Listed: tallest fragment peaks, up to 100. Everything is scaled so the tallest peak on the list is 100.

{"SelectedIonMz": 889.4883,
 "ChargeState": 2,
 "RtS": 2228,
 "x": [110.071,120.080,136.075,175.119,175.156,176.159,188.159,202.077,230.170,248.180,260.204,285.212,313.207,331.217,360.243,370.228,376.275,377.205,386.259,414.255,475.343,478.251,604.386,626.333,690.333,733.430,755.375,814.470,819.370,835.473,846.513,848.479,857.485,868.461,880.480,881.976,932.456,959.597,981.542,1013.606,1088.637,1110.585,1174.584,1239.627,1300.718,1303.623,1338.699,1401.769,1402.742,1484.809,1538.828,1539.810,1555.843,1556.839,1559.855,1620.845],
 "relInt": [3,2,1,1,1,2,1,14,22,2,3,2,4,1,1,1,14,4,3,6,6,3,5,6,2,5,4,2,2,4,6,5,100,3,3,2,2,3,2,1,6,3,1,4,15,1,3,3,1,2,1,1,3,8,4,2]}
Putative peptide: [TMT6plex]-M[Oxidation]TPDEILEEVK[TMT6plex]
Match confidence: firm
Mods: a TMT 6/10/11-plex tag on the N-terminus, oxidation on M1 and a TMT 6/10/11-plex tag on K11; Molecular formula: C72[13C]8H134N14[15N]2O26S; Monoisotopic mass: 1776.9585 Da; Precursor mass error: +2.0 ppm; Explained intensity: 75%; Bond coverage: 9 of 10; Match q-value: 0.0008; Stretches of unproven order: P3-D4
Identified fragments: 857.49 is prec-CH4SO 2+ | 230.17 is intact tag | 1300.72 is y9 | 376.28 is y1 | 414.26 is b2-CH4SO | 626.33 is b4-CH4SO | 475.34 is y2 | 1088.64 is y7 | 846.51 is y5 | 604.39 is y3 | 733.43 is y4 | 377.21 is b1 | 1239.63 is b9-CH4SO | 755.38 is b5-CH4SO | 1401.77 is y10 | 1110.59 is b8-CH4SO | 1338.70 is b10-CH4SO | 868.46 is b6-CH4SO | 959.60 is y6 | 478.25 is b2 | 880.48 is prec-H2O 2+ | 981.54 is b7-CH4SO | 819.37 is b5 | 690.33 is b4 | 932.46 is b6 | 1303.62 is b9 | 1174.58 is b8

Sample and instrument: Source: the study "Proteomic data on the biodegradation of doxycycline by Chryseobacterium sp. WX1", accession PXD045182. Sample: Chryseobacterium sp. P567. The peptides come from proteins digested with trypsin. Note that the data were acquired on Orbitrap Exploris 480 with HCD fragmentation.